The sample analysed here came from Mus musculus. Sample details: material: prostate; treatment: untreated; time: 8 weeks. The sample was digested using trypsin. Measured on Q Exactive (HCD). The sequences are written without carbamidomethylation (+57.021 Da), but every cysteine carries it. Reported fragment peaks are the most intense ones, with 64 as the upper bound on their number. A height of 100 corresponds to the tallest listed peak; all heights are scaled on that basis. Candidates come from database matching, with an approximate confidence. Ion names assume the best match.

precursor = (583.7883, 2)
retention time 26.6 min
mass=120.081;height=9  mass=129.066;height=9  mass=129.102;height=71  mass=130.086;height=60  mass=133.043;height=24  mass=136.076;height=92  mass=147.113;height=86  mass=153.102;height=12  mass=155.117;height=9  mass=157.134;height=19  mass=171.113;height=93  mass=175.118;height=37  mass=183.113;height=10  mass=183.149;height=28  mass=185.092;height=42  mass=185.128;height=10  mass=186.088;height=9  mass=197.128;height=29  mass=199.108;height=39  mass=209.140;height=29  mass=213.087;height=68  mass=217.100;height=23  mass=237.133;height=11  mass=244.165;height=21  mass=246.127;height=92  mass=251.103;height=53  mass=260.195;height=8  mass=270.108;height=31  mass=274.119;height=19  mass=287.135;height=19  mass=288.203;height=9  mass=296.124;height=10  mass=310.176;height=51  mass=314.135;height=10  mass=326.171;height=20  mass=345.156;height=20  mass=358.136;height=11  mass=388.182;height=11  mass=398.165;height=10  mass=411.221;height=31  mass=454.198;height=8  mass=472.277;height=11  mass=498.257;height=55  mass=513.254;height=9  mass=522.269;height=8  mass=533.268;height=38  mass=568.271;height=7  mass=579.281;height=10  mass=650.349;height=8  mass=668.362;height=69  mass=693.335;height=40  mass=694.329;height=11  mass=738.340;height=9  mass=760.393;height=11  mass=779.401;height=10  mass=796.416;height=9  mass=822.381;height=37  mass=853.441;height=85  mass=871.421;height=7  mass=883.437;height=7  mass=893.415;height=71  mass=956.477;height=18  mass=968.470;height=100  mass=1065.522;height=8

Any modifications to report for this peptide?
No modifications to list.

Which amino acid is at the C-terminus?
Lysine, K.

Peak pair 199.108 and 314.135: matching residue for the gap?
Here the gap is 115.027, a match for aspartate (D) with its residue mass of 115.027.

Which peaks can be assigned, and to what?
y1-H2O = 129.102 | y1-NH3 = 130.086 | immonium Y = 136.076 | y1 = 147.113 | a2 = 171.113 | internal PD-CO = 185.092 | internal GQ = 186.088 | b2 = 199.108 | internal PD = 213.087 | internal PDG = 270.108 | b3-H2O = 296.124 | y2 = 310.176 | b3 = 314.135 | y6-NH3++ = 326.171 | internal DGQG = 358.136 | internal PDGQ = 398.165 | y3 = 411.221 | y4 = 498.257 | y10++ = 533.268 | internal PDGQGL = 568.271 | y6-H2O = 650.349 | y6 = 668.362 | b8-H2O = 738.340 | y7 = 796.416 | y8 = 853.441 | y9 = 968.470 | y10 = 1065.522

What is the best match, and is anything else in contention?
TPDGQGLSTYK [near certain]

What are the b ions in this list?
b2 and b3.

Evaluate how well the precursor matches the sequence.
Against the calculated m/z of 583.7880, the error is +0.5 ppm.